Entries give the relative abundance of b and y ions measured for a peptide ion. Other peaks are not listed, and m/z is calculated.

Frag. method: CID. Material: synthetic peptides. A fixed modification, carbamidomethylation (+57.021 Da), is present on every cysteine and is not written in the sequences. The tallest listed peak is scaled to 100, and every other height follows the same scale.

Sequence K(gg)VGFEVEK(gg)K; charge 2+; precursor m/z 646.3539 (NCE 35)
342.2136/20 b2
389.2507/20 y2
399.2350/4 b3
518.2933/11 y3
546.3035/9 b4
573.3011/3 b8^2
617.3617/13 y4
675.3461/6 b5
746.4043/15 y5
774.4145/8 b6
893.4727/11 y6
903.4570/15 b7
950.4942/100 y7
1049.5626/6 y8
1145.5950/9 b8

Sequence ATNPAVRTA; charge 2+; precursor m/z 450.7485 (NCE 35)
173.0921/6 b2
191.1026/3 y2
259.1583/2 y5^2
287.1350/15 b3
307.6847/5 y6^2
347.2037/25 y3
355.7008/12 b7^2
364.7061/69 y7^2
384.1878/4 b4
406.2247/25 b8^2
415.2299/12 y8^2
446.2722/8 y4
517.3093/5 y5
554.2933/12 b6
614.3621/100 y6
710.3944/5 b7
728.4050/23 y7

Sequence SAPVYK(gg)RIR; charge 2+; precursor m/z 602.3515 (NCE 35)
175.1190/4 y1
256.1292/3 b3
288.2030/8 y2
343.7246/1 y4^2
355.1976/2 b4
425.2563/5 y5^2
444.3041/4 y3
515.2957/100 b8^2
523.3169/81 y7^2
558.8354/9 y8^2
686.4420/4 y4
760.3988/1 b6
849.5054/5 y5
916.4999/11 b7
948.5737/2 y6
1029.5840/15 b8
1045.6265/2 y7

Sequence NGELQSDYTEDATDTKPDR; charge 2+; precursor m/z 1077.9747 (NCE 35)
387.1987/28 y3
414.1983/6 b4
515.2936/9 y4
542.2569/4 b5
616.3413/100 y5
624.7888/2 y11^2
629.2889/2 b6
706.3204/5 y12^2
731.3682/18 y6
744.3159/15 b7
807.3499/5 y14^2
832.4159/18 y7
871.3792/5 y15^2
884.8790/2 b16^2
903.4531/57 y8
907.3792/11 b8
927.9213/32 y16^2
933.4054/5 b17^2
990.9189/4 b18^2
992.4425/8 y17^2
1008.4269/5 b9
1018.4800/37 y9
1020.9532/8 y18^2
1137.4695/5 b10
1147.5226/15 y10
1248.5702/35 y11
1252.4965/17 b11
1323.5336/4 b12
1411.6335/46 y12
1424.5812/8 b13
1526.6605/12 y13
1539.6082/40 b14
1613.6925/31 y14
1640.6559/3 b15
1741.7511/5 y15
1768.7509/9 b16
1854.8352/4 y16
1980.8304/11 b18

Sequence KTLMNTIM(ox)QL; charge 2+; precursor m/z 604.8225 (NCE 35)
230.1499/3 b2
260.1605/22 y2
294.6623/1 b5^2
343.2340/13 b3
401.7282/2 b7^2
407.1959/75 y3
474.2745/53 b4
475.2459/21 b8^2
520.2800/18 y4
539.2752/94 b9^2
588.3174/29 b5
621.3276/18 y5
689.3651/15 b6
735.3705/32 y6
802.4492/100 b7
866.4110/15 y7
949.4846/73 b8
979.4951/6 y8
1077.5431/8 b9

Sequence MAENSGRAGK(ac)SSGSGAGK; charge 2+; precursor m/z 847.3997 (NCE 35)
275.1714/5 y3
332.1275/24 b3
410.7116/5 y9^2
419.2249/16 y5
476.2463/23 y6
533.2025/2 b5
552.7914/2 y12^2
563.2784/24 y7
566.2642/2 b11^2
581.3022/5 y13^2
590.2239/2 b6
609.7802/2 b12^2
624.8182/6 y14^2
650.3104/51 y8
681.8397/100 y15^2
710.3177/2 b15^2
746.3250/73 b7
781.8795/27 y17^2
817.3621/32 b8
820.4159/30 y9
874.3836/8 b9
877.4374/24 y10
948.4745/31 y11
1044.4891/67 b10
1104.5756/9 y12
1131.5211/35 b11
1161.5970/13 y13
1218.5531/30 b12
1248.6292/13 y14
1275.5746/16 b13
1362.6067/34 b14
1419.6282/16 b15
1490.6653/49 b16
1491.7146/29 y16
1547.6866/22 b17

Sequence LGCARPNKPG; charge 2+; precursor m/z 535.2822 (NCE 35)
173.0921/24 y2
301.1870/3 y3
331.1435/5 b3
370.2141/2 y7^2
402.1806/2 b4
415.2299/1 y4
449.2398/16 b8^2
450.2294/15 y8^2
478.7402/14 y9^2
497.7662/24 b9^2
512.2827/12 y5
558.2817/16 b5
655.3344/1 b6
668.3839/6 y6
739.4210/9 y7
769.3774/9 b7
897.4724/100 b8
899.4516/4 y8
956.4731/2 y9

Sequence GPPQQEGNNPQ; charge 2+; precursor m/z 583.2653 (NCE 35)
244.1292/80 y2
358.1721/20 y3
380.1928/29 b4
472.2150/10 y4
508.2514/63 b5
529.2365/56 y5
637.2940/78 b6
658.2791/41 y6
694.3155/15 b7
786.3376/24 y7
808.3584/29 b8
922.4013/100 b9
1019.4541/5 b10

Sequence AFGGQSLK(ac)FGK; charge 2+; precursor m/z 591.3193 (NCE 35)
204.1343/11 y2
219.1128/18 b2
276.1343/5 b3
333.1557/4 b4
351.2027/44 y3
416.2216/7 b8^2
425.2451/3 y7^2
461.2143/15 b5
482.2665/31 y9^2
521.3082/33 y4
548.2463/5 b6
555.8007/20 y10^2
634.3923/16 y5
661.3304/9 b7
721.4243/50 y6
831.4359/28 b8
849.4829/13 y7
906.5043/14 y8
963.5258/100 y9
978.5043/23 b9
1035.5258/6 b10

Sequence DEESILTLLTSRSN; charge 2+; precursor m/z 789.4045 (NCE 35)
245.0768/3 b2
374.1194/5 b3
376.1939/27 y3
446.2484/7 y8^2
461.1514/3 b4
463.2259/36 y4
564.2736/65 y5
574.2355/7 b5
602.8484/4 y11^2
667.3698/14 y12^2
677.3577/51 y6
679.8618/23 b12^2
687.3196/18 b6
723.3777/29 b13^2
731.8910/4 y13^2
891.4894/31 y8
901.4513/17 b8
1004.5735/30 y9
1014.5353/38 b9
1115.5830/30 b10
1117.6576/4 y10
1202.6151/5 b11
1204.6896/8 y11
1333.7322/8 y12
1358.7162/100 b12
1445.7482/14 b13

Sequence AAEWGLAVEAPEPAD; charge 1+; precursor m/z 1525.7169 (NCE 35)
528.2300/6 y5
599.2672/12 y6
628.3090/6 b6
699.3461/11 b7
728.3098/6 y7
798.4145/23 b8
827.3781/7 y8
898.4153/5 y9
927.4570/31 b9
998.4942/100 b10
1011.4993/2 y10
1068.5208/5 y11
1095.5470/3 b11
1224.5895/27 b12
1254.6001/8 y12
1383.6427/3 y13
1392.6794/22 b14